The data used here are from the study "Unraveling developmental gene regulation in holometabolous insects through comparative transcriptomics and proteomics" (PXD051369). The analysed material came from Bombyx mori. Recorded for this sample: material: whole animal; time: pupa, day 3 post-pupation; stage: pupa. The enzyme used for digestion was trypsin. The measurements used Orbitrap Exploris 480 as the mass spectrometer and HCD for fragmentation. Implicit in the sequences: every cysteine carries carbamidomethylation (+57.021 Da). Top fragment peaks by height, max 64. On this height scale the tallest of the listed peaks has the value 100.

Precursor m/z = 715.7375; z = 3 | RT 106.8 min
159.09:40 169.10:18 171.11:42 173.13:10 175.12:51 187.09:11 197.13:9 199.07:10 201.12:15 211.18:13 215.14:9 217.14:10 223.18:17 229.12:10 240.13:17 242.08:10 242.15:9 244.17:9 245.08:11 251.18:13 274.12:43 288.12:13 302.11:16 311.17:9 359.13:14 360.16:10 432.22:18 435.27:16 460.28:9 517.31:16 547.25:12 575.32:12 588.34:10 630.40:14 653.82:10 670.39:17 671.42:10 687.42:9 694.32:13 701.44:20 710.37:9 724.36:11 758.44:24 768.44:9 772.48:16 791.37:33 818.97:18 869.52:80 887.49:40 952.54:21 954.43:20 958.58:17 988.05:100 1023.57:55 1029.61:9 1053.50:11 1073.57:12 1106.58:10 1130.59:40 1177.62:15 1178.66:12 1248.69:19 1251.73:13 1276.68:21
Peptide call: VAAD[-18.0106]GLTQRPWVPAALASALR
P(correct): 0.85
PTMs: dehydration on D4
Chemical formula: C97H157N29O26
Explained intensity: 50%
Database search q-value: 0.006
From protein: Krueppel homolog 2 (A0A8R2AL93)
Location: 219-239
Order not shown by the fragments: D4-L6, T7-R9, P10-W11, A17-L20
Peak annotations:
ion	m/z
imm W	159.09
int PA	169.10
b2+	171.11
y1+	175.12
int VP	197.13
int LT	215.14
int PAA	240.13
b3+	242.15
y9++	435.27
y5+	517.31
y6+	630.40
y7+	701.44
y8+	772.48
y15++	818.97
y9+	869.52
y18++	952.54
y19++	988.05
y20++	1023.57
b11+	1177.62
a12+	1248.69
y12+	1251.73
b12+	1276.68